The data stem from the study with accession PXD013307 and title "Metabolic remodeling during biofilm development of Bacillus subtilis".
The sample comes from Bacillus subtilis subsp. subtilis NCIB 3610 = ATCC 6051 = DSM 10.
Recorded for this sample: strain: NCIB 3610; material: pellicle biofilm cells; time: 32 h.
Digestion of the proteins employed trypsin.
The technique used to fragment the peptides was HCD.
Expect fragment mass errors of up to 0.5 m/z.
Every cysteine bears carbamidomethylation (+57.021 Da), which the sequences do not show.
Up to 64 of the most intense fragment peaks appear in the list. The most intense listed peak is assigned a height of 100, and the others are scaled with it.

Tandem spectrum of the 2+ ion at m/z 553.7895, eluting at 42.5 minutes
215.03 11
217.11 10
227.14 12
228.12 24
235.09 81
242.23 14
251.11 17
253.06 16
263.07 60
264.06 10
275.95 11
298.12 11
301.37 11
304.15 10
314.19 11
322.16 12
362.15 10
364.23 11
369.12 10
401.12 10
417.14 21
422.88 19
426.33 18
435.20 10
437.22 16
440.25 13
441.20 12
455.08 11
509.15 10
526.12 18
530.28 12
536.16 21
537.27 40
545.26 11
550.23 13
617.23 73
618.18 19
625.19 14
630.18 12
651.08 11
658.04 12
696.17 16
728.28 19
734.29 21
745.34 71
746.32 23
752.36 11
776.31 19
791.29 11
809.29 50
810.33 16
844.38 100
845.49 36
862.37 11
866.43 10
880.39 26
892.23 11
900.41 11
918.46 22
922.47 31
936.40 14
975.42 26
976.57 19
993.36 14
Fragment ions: a(2) (235.09), b(2) (263.07), y(2) (304.15), b(3) (362.15), y(3) (417.14), y(7)^2 (422.88), y(4) (530.28), y(5) (617.23), y(5) isotope (618.18), y(6)-NH3 (728.28), y(6) (745.34), y(6) isotope (746.32), y(7) (844.38), y(7) isotope (845.49), y(8) (975.42), y(8) isotope (976.57)
First choice: MMVQSLLER
How sure: 0.99
Mods: none
Calculated monoisotopic mass: 1105.5624 Da
Precursor error: +1.9 ppm
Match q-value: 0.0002
Taxon: Bacillus subtilis
Neutral mass: 1105.564 Da